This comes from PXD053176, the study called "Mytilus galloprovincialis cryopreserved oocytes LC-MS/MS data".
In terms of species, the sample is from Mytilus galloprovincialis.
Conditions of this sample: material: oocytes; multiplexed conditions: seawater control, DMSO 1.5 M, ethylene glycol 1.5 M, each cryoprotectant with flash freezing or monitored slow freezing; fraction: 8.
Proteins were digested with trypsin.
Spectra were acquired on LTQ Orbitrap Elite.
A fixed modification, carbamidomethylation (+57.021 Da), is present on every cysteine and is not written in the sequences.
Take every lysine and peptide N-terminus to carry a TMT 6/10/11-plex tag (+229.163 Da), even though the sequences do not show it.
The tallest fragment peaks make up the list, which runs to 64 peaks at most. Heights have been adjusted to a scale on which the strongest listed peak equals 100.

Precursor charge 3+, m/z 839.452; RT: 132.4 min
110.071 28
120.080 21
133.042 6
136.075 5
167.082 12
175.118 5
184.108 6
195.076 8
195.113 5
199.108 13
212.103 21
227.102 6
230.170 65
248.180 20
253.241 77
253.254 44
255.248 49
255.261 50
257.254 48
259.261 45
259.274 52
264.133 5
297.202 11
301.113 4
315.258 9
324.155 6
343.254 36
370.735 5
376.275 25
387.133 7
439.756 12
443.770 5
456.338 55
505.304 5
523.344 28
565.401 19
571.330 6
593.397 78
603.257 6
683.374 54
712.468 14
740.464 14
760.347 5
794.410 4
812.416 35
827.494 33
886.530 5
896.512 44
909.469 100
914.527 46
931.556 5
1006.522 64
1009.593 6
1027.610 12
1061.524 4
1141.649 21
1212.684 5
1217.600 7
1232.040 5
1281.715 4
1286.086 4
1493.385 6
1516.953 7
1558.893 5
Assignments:
* 110.07 = H immonium
* 120.08 = F immonium
* 133.04 = C(cam) immonium
* 184.11 = internal PN-CO
* 195.11 = internal PP
* 199.11 = internal PE-CO
* 212.10 = internal PN
* 227.10 = internal PE
* 230.17 = whole tag
* 297.20 = b3++
* 315.26 = a1
* 324.16 = internal PPE
* 343.25 = b1
* 370.74 = b4++
* 376.28 = y1
* 387.13 = internal PEC
* 456.34 = b2
* 505.30 = b7-H2O++
* 523.34 = y2
* 565.40 = a3
* 571.33 = b8++
* 593.40 = b3
* 683.37 = y3
* 712.47 = a4
* 740.46 = b4
* 794.41 = y4-H2O
* 812.42 = y4
* 827.49 = b5
* 886.53 = a6
* 896.51 = b6-H2O
* 909.47 = y5
* 914.53 = b6
* 1006.52 = y6
* 1009.59 = b7-H2O
* 1027.61 = b7
* 1141.65 = b8
* 1212.68 = b9
* 1281.72 = b10-H2O
Best match: LLHFSSLNASPNPPECFK
Certainty: 99%
Modifications: only the fixed ones | Elemental formula: C109[13C]8H180N26[15N]2O31S | Explained intensity: 65% | Bonds covered: 15 of 17 | Taxon: Mytilus galloprovincialis | Precursor neutral mass: 2515.334 Da | Order not fixed by the main ion series: S10-N12